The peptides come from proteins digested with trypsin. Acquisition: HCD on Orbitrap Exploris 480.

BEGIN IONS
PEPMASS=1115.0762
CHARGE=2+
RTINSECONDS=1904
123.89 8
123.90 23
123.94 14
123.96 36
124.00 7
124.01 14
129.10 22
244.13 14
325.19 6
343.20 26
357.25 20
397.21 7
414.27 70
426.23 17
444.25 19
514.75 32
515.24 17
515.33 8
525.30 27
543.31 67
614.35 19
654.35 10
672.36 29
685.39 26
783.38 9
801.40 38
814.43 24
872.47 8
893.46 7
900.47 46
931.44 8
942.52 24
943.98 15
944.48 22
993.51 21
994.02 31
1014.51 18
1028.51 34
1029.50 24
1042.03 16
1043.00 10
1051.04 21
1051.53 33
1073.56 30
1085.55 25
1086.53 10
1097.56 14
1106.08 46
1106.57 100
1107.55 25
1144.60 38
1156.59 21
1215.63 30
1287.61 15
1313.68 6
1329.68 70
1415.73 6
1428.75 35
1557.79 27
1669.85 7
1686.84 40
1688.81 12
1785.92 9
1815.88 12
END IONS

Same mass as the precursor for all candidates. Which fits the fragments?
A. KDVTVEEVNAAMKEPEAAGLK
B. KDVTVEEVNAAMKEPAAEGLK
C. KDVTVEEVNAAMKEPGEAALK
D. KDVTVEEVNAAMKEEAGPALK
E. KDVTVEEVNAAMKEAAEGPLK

Selected: E, KDVTVEEVNAAMKEAAEGPLK. For the b and y ions, the match counts are 28 for A, 28 for B, 28 for C, 28 for D and 32 for E.

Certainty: 99%
Identified fragments: 357.25 -> y3; 414.27 -> y4; 614.35 -> y6; 685.39 -> y7; 814.43 -> y8; 942.52 -> y9; 1073.56 -> y10; 1144.60 -> y11; 1215.63 -> y12; 1329.68 -> y13; 1428.75 -> y14; 1557.79 -> y15; 1785.92 -> y17; 893.46 -> y17++; 943.98 -> y18++; 993.51 -> y19++; 1051.04 -> y20++; 244.13 -> b2; 343.20 -> b3; 444.25 -> b4; 543.31 -> b5; 672.36 -> b6; 801.40 -> b7; 900.47 -> b8; 1014.51 -> b9; 1085.55 -> b10; 1156.59 -> b11; 1287.61 -> b12; 1415.73 -> b13; 1686.84 -> b16; 1815.88 -> b17; 1042.03 -> b20++; 129.10 -> y1-H2O; 325.19 -> b3-H2O; 426.23 -> b4-H2O; 525.30 -> b5-H2O; 654.35 -> b6-H2O; 783.38 -> b7-H2O; 872.47 -> a8; 1106.08 -> p-H2O++; 1106.57 -> p-NH3++; 397.21 -> int EGPL; 944.48 -> y18++ M+1; 994.02 -> y19++ M+1